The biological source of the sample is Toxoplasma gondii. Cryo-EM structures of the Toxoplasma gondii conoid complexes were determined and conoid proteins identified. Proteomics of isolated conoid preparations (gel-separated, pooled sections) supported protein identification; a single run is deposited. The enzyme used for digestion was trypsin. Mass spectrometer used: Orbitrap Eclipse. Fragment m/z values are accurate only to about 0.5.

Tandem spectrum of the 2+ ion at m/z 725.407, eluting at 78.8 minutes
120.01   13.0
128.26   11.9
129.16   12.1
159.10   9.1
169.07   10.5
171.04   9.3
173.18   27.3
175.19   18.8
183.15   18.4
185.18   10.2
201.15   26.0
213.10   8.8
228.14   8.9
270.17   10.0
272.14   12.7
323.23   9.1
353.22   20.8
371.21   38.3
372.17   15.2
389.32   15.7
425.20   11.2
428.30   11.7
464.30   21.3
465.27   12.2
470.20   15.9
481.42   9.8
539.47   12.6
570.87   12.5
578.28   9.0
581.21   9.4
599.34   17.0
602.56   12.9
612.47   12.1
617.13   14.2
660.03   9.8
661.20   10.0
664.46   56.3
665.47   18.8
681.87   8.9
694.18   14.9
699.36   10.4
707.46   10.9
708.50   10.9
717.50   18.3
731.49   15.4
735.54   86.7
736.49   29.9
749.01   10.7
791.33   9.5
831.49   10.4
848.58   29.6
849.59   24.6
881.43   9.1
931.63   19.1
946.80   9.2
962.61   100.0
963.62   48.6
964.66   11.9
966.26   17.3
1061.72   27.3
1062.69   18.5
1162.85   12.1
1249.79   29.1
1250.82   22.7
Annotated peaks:
- y9, 962.61
- y7, 735.54
- y6, 664.46
- y9 isotope, 963.62
- b4-H2O, 371.21
- y7 isotope, 736.49
- y8, 848.58
- y12, 1249.79
- a2, 173.18
- y10, 1061.72
- b2, 201.15
- y12 isotope, 1250.82
- y4, 464.30
- y1, 175.19
- y6 isotope, 665.47
- y10 isotope, 1062.69
- b2-H2O, 183.15
- b4, 389.32
- immonium F, 120.01
- y11, 1162.85
- b3-H2O, 270.17
Leading candidate: VTSTVNLASLAAFR (prob. 0.99)
Mods: none
Calculated mass: 1448.7987 Da
Intensity explained: 56%
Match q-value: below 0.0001
Protein match: Cysteine repeat modular protein B (TGRH88_015880, A0A7J6KC99)
Residues: 1006-1019
Taxon: Toxoplasma gondii
Stretches of unproven order: V1-T2, S9-L10, A11-F13